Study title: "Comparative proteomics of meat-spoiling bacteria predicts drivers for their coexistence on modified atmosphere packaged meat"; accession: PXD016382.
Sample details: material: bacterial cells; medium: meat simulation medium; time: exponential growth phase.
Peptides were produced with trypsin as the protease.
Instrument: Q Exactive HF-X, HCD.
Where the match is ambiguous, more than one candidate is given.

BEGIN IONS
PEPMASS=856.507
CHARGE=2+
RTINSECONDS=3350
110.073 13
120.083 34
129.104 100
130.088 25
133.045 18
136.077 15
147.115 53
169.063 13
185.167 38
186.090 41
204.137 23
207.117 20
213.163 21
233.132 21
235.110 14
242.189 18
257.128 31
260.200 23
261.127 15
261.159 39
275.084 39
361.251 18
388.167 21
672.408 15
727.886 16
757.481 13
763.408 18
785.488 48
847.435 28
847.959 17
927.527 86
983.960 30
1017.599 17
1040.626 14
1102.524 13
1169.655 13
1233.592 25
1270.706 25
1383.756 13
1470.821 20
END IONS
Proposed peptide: KLSLTEIPVIDEINK
Match probability: 99%
Lower-ranked matches: none close
Calculated mass: 1710.9768 Da | Share of listed intensity explained: 41% | Bond coverage: 7 of 14 | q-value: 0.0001 | Observed mass: 1710.999 Da | Order not fixed by the main ion series: K1-L2, S3-L4, P8-I13
Fragment annotation: y1 (147.12), y2 (261.16), y8 (927.53), y10 (1169.66), y11 (1270.71), y13 (1470.82), b2 (242.19), b6 (672.41), b7 (785.49), y1-H2O (129.10), y1-NH3 (130.09)